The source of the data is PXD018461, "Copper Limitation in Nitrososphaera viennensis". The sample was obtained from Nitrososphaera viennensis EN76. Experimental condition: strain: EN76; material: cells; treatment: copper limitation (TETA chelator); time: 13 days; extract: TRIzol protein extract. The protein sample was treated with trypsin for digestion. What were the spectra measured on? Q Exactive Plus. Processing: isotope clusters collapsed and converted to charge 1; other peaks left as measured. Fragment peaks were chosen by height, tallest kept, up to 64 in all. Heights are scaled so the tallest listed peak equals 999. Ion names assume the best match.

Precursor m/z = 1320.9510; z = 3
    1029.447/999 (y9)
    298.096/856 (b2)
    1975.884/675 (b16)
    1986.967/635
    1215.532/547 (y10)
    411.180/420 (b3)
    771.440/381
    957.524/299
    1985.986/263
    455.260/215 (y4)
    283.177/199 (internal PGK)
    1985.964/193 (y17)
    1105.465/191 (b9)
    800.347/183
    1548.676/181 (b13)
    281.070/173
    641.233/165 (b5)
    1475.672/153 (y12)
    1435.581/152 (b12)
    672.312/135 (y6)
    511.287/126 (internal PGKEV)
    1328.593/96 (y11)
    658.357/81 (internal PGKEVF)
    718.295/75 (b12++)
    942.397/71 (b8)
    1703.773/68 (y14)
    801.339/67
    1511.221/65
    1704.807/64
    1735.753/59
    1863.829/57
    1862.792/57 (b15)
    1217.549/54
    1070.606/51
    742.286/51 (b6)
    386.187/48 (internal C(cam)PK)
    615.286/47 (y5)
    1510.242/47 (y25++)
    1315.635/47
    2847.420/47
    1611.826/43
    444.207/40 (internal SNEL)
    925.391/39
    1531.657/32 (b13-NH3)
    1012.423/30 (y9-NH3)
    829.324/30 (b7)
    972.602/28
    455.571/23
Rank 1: C(cam)HIDDTSLYSNELWQLPGKEVFIWPMEGC(cam)PKPN (very strong)
Calculated monoisotopic mass: 3959.8321 Da; Mass error: -0.2 ppm; Matched intensity: 70%; Backbone bonds with an ion: 19 of 32; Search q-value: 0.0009